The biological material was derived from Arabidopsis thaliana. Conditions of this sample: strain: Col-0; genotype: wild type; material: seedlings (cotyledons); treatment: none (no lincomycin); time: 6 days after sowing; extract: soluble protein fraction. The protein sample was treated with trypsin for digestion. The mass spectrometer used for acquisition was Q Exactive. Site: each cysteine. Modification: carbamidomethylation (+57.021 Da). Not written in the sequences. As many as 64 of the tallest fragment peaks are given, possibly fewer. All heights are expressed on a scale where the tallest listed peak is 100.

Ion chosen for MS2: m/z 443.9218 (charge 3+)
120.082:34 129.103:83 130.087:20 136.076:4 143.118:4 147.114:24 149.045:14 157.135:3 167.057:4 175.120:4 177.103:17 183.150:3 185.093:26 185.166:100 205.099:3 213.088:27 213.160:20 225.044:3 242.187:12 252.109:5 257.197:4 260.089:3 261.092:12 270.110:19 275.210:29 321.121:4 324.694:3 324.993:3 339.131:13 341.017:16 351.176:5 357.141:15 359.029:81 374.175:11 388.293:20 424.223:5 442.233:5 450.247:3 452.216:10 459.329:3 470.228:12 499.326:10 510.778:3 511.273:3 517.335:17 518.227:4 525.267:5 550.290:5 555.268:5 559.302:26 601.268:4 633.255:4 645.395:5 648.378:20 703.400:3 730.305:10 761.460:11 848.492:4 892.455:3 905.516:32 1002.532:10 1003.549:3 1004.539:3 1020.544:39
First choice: VLPDGSLMEIKK
Assignment confidence: 0.99
Modified residues: none
Calculated monoisotopic mass: 1328.7374 Da
Precursor mass error: +4.7 ppm
Explained intensity: 68%
Bond coverage: 10 of 11
Residues whose order the peaks leave open: V1-L2
Annotated peaks: [(185.166, "a2+"), (129.103, "y1-H2O+"), (1020.544, "y9+"), (905.516, "y8+"), (275.210, "y2+"), (213.088, "internal PD"), (185.093, "internal PD-CO"), (559.302, "y10++"), (147.114, "y1+"), (648.378, "y5+"), (388.293, "y3+"), (213.160, "b2+"), (130.087, "y1-NH3+"), (270.110, "internal PDG"), (517.335, "y4+"), (357.141, "internal PDGS"), (261.092, "internal ME"), (470.228, "internal PDGSL"), (242.187, "internal IK"), (374.175, "internal LME"), (761.460, "y6+"), (1002.532, "y9-H2O+"), (499.326, "y4-H2O+"), (550.290, "y10-H2O++"), (601.268, "internal PDGSLM"), (257.197, "y2-H2O+"), (848.492, "y7+"), (324.694, "y5++"), (510.778, "y9++"), (260.089, "internal DGS")]